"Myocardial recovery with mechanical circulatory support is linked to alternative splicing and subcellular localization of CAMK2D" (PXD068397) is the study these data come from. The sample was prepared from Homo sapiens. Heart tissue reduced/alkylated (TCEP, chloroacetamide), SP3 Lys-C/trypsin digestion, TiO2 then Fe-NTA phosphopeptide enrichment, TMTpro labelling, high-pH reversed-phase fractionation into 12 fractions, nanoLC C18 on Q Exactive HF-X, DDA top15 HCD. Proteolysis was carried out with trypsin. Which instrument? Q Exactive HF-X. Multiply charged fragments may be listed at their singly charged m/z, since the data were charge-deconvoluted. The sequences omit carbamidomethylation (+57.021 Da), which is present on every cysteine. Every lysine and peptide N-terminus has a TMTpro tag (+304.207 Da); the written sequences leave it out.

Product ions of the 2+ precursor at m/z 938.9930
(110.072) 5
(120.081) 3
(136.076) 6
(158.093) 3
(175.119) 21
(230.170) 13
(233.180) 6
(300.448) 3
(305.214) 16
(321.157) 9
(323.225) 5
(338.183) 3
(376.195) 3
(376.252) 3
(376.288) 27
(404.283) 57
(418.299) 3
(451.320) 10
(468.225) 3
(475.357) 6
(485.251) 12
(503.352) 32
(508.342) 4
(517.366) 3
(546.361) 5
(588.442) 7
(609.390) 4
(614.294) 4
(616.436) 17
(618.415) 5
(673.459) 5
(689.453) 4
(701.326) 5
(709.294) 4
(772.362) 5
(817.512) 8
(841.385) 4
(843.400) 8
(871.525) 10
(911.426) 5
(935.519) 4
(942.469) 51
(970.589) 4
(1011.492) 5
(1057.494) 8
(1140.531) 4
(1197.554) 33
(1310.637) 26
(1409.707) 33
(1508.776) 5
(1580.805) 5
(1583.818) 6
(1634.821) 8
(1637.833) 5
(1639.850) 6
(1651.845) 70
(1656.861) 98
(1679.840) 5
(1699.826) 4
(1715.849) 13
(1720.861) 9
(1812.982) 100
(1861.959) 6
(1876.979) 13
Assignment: VVIGM(ox)DVAASEFYR [99%]
Molecular formula: C78[13C]7H134N18[15N]2O25S; Calculated monoisotopic mass: 1875.9725 Da; Precursor error: -0.6 ppm; Intensity explained: 50%; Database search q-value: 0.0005; Order taken from the database: none
Interpreted peaks:
(110.072) 5 (unassigned)
(120.081) 3 (imm. F)
(136.076) 6 (imm. Y)
(158.093) 3 (y1-NH3)
(175.119) 21 (y1)
(230.170) 13 (unassigned)
(233.180) 6 (unassigned)
(300.448) 3 (unassigned)
(305.214) 16 (tag ion)
(321.157) 9 (y2-NH3)
(323.225) 5 (unassigned)
(338.183) 3 (y2)
(376.195) 3 (unassigned)
(376.252) 3 (unassigned)
(376.288) 27 (a1)
(404.283) 57 (b1)
(418.299) 3 (unassigned)
(451.320) 10 (unassigned)
(468.225) 3 (y3-NH3)
(475.357) 6 (a2)
(485.251) 12 (y3)
(503.352) 32 (b2)
(508.342) 4 (unassigned)
(517.366) 3 (unassigned)
(546.361) 5 (unassigned)
(588.442) 7 (a3)
(609.390) 4 (unassigned)
(614.294) 4 (y4)
(616.436) 17 (b3)
(618.415) 5 (unassigned)
(673.459) 5 (b4)
(689.453) 4 (unassigned)
(701.326) 5 (y5)
(709.294) 4 (unassigned)
(772.362) 5 (y6)
(817.512) 8 (unassigned)
(841.385) 4 (unassigned)
(843.400) 8 (y7)
(871.525) 10 (b6-CH4SO)
(911.426) 5 (unassigned)
(935.519) 4 (b6)
(942.469) 51 (y8)
(970.589) 4 (b7-CH4SO)
(1011.492) 5 (unassigned)
(1057.494) 8 (y9)
(1140.531) 4 (y10-CH4SO)
(1197.554) 33 (y11-CH4SO)
(1310.637) 26 (y12-CH4SO)
(1409.707) 33 (y13-CH4SO)
(1508.776) 5 (unassigned)
(1580.805) 5 (unassigned)
(1583.818) 6 (unassigned)
(1634.821) 8 (unassigned)
(1637.833) 5 (unassigned)
(1639.850) 6 (unassigned)
(1651.845) 70 (unassigned)
(1656.861) 98 (unassigned)
(1679.840) 5 (unassigned)
(1699.826) 4 (unassigned)
(1715.849) 13 (unassigned)
(1720.861) 9 (unassigned)
(1812.982) 100 (unassigned)
(1861.959) 6 (unassigned)
(1876.979) 13 (precursor)